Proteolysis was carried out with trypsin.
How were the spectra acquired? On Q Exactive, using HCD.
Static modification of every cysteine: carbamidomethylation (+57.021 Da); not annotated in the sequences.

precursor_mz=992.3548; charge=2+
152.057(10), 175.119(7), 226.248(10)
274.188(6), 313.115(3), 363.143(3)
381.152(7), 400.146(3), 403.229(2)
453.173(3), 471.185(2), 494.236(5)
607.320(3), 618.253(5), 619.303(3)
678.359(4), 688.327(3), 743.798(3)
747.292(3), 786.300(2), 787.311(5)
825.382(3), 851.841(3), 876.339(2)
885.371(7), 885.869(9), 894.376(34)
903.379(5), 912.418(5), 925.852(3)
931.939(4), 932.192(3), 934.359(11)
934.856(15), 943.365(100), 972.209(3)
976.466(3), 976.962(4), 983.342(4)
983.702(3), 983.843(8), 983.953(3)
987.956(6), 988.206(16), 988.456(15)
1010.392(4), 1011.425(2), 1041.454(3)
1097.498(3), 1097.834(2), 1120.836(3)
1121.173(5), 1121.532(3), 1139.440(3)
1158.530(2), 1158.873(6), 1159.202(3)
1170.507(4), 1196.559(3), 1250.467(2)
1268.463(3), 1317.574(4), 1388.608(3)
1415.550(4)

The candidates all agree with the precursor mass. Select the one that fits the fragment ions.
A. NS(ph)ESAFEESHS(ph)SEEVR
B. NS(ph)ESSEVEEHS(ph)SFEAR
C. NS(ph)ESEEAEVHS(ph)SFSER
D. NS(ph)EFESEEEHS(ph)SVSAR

Option A, NS(ph)ESAFEESHS(ph)SEEVR. The b and y ion matches total 12 for A, 4 for B, 4 for C and 3 for D.

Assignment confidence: high, 90%
Not ruled out: NS(ph)ESAFEESHSS(ph)EEVR, very low, 5%
Peak annotations (first sequence): 943.37 = p-H3PO4^2+; 983.84 = p-NH3^2+; 175.12 = y1; 274.19 = y2; 787.31 = y13^2+; 912.42 = y8-H3PO4; 618.25 = b6-H3PO4; 1170.51 = y10-H3PO4; 1317.57 = y11-H3PO4; 1415.55 = y11; 983.34 = p-H2O^2+; 1010.39 = y8; 851.84 = y14^2+; 1041.45 = y9-H3PO4; 1268.46 = y10; 825.38 = y7-H3PO4; 313.12 = b3-H3PO4; 1388.61 = y12-H3PO4; 619.30 = y5; 400.15 = b4-H3PO4; 1139.44 = y9; 747.29 = b7-H3PO4; 743.80 = y12^2+; 688.33 = y6-H3PO4; 786.30 = y6; 1250.47 = y10-H2O; 876.34 = b8-H3PO4; 471.19 = b5-H3PO4; 403.23 = y3